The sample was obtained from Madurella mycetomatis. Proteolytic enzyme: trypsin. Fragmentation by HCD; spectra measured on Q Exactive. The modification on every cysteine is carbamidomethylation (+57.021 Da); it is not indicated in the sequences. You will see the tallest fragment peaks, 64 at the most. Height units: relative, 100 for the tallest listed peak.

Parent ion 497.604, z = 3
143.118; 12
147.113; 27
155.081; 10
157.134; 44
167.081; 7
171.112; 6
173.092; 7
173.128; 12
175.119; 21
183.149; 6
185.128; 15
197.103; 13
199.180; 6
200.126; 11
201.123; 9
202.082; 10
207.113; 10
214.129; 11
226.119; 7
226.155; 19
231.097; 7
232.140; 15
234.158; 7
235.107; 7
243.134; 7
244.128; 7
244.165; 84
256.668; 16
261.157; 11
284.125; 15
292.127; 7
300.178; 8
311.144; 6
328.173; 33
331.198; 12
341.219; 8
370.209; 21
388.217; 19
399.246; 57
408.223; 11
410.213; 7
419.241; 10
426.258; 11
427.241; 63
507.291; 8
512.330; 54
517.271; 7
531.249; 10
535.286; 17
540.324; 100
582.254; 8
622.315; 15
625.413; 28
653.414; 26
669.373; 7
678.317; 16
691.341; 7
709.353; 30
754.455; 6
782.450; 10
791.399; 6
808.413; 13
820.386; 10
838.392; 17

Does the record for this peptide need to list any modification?
Modifications to report: none.

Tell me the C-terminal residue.
Lysine, written K.

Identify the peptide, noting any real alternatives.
{"GRNVLIESSFGSPK": "99%"}

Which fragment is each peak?
y1 = 147.113, b2-17 = 197.103, internal SF-28 = 207.113, b2 = 214.129, y2-18 = 226.155, internal SF = 235.107, internal IE = 243.134, y2 = 244.165, internal SFG = 292.127, a3 = 300.178, b3-17 = 311.144, b3 = 328.173, y3 = 331.198, y4-18 = 370.209, y4 = 388.217, a4 = 399.246, b4-17 = 410.213, b4 = 427.241, a5 = 512.330, y5-18 = 517.271, y5 = 535.286, b5 = 540.324, y6 = 622.315, a6 = 625.413, b6 = 653.414, y7-18 = 691.341, y7 = 709.353, a7 = 754.455, b7 = 782.450, y8-18 = 820.386, y8 = 838.392

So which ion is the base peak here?
Peak m/z 540.324 -> b5: the first 5 residues (GRNVL), charge 1+.